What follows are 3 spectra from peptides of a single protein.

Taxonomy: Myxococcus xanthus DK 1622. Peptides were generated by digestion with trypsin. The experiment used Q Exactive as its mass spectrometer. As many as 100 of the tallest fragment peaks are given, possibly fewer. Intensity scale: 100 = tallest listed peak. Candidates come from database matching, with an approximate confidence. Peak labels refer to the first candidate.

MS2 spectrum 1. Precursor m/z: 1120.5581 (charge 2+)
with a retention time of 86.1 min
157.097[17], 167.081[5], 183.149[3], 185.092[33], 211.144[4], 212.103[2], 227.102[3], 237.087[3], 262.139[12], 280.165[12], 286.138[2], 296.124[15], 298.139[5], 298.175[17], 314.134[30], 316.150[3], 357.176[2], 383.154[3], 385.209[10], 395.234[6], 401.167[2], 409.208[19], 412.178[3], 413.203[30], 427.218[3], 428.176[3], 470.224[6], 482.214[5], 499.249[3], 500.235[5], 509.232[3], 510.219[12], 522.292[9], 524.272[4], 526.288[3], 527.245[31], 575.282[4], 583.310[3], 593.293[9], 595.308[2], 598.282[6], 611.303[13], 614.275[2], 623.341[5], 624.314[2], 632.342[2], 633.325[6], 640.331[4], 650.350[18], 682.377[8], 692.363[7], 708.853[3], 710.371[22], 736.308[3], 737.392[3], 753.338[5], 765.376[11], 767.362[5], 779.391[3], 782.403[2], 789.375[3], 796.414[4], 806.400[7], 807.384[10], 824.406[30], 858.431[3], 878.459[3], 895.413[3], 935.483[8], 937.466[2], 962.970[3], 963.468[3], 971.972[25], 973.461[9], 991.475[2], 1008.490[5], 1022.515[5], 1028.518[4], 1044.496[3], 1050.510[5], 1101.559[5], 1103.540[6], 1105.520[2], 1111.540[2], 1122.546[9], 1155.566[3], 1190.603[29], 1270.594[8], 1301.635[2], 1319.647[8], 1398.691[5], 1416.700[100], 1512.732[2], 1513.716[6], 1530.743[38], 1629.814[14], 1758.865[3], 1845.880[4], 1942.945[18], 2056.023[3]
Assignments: 157.097 is a2; 167.081 is b2-H2O; 183.149 is internal PL-CO; 185.092 is b2; 211.144 is internal PL; 212.103 is internal NP; 227.102 is internal PE; 262.139 is y2; 280.165 is b3-H2O; 286.138 is internal GLD; 296.124 is internal PSE-H2O; 298.139 is internal PEA; 298.175 is b3; 314.134 is internal PSE; 316.150 is internal SEV; 357.176 is internal LDQ; 409.208 is y3; 413.203 is internal PSEV; 427.218 is internal LPSE; 470.224 is internal PSGLD; 522.292 is y4; 524.272 is internal PLPSE; 527.245 is internal PSEVN; 583.310 is a6; 593.293 is b6-H2O; 598.282 is internal PSGLDQ; 611.303 is b6; 623.341 is internal PLPSEV; 632.342 is y5-H2O; 633.325 is y5-NH3; 650.350 is y5; 682.377 is a7; 692.363 is b7-H2O; 708.853 is y13++; 710.371 is b7; 765.376 is y6; 806.400 is b8-H2O; 807.384 is b8-NH3; 878.459 is y7; 935.483 is y8; 962.970 is y18-H2O++; 963.468 is y18-NH3++; 971.972 is y18++; 1022.515 is y9; 1028.518 is y19++; 1050.510 is b10; 1101.559 is y10-H2O; 1103.540 is b11-H2O; 1190.603 is y11; 1301.635 is y12-H2O; 1319.647 is y12; 1398.691 is y13-H2O; 1416.700 is y13; 1512.732 is y14-H2O; 1513.716 is y14-NH3; 1530.743 is y14; 1629.814 is y15; 1758.865 is y16; 1845.880 is y17; 1942.945 is y18; 2056.023 is y19
Sequence: SPLPSEVNPEAPSGLDQLFDK
Certainty: confident, 99%

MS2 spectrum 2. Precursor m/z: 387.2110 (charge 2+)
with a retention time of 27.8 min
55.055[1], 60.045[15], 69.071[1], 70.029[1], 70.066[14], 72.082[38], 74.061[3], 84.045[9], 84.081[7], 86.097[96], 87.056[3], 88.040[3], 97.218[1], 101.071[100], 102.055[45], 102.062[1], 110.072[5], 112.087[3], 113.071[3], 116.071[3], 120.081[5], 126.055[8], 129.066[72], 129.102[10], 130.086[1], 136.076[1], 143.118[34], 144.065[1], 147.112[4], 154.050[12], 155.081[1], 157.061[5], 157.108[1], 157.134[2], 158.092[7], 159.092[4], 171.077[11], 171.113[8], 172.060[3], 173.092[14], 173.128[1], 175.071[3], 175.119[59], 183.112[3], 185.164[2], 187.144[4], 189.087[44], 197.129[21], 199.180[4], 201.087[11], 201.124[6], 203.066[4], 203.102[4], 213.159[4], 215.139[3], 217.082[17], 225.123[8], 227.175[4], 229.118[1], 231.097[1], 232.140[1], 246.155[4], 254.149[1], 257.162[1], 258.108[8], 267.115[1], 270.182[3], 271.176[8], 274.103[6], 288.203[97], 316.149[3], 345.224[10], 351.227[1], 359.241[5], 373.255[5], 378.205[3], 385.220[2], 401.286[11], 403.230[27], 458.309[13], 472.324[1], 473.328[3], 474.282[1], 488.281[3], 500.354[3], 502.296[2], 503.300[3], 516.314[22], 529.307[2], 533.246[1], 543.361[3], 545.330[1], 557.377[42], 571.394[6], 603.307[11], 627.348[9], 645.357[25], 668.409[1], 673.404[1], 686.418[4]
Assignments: 84.045 is imm(E-H2O); 86.097 is imm(L/I); 88.040 is imm(D); 101.071 is a2; 102.055 is imm(E); 112.087 is imm(R-NH3); 129.066 is b2; 157.108 is y1-H2O; 158.092 is y1-NH3; 173.092 is internal AE-CO; 175.119 is y1; 201.087 is internal AE; 201.124 is internal LD-CO; 229.118 is internal LD; 258.108 is b3; 271.176 is y2-NH3; 288.203 is y2; 378.205 is p-H2O++; 385.220 is y3-H2O; 403.230 is y3; 516.314 is y4; 627.348 is y5-H2O; 645.357 is y5
Sequence: GAELDLR
Certainty: confident, 99%
Further peaks fit a co-eluting peptide: SDILVAR (2+, m/z 387.23): 203.066 is b2; 246.155 is y2; 316.149 is b3; 345.224 is y3; 458.309 is y4; 571.394 is y5; 686.418 is y6

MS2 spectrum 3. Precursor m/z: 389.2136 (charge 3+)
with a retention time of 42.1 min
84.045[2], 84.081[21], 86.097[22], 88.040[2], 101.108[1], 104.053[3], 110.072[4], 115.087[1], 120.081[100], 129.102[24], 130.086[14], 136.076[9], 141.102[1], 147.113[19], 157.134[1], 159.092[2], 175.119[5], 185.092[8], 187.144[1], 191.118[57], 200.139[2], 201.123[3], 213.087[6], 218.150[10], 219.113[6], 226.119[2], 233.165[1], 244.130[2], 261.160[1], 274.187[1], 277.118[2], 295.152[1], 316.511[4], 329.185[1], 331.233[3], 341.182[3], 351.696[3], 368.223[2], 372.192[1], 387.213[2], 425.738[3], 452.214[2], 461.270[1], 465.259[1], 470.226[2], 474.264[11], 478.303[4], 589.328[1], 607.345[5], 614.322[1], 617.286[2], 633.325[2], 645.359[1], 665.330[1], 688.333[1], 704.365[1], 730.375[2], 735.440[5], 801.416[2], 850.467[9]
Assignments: 84.045 is imm(E-H2O); 84.081 is imm(K-NH3); 86.097 is imm(L/I); 88.040 is imm(D); 101.108 is imm(K); 120.081 is imm(F); 129.102 is y1-H2O; 130.086 is y1-NH3; 147.113 is y1; 185.092 is internal PD-CO; 191.118 is a2; 200.139 is y2-H2O; 201.123 is y2-NH3; 213.087 is internal PD; 218.150 is y2; 219.113 is b2; 233.165 is internal FL-CO; 244.130 is internal DK; 261.160 is internal FL; 277.118 is internal EF; 316.511 is y8+++; 331.233 is y3; 341.182 is internal PDK; 368.223 is y6++; 425.738 is y7++; 465.259 is y8-H2O++; 470.226 is internal PDKE; 474.264 is y8++; 478.303 is y4; 607.345 is y5; 688.333 is b6; 730.375 is internal PDKEFL; 735.440 is y6; 850.467 is y7
Sequence: AFPDKEFLAK
Certainty: confident, 99%

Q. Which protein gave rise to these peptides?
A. Serine-threonine protein kinase (MXAN_1088, Q1DDC5).

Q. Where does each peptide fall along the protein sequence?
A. GAELDLR (232-238), SPLPSEVNPEAPSGLDQLFDK (452-472), AFPDKEFLAK (495-504).

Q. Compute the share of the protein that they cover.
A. 38 of the 516 residues, or 7%.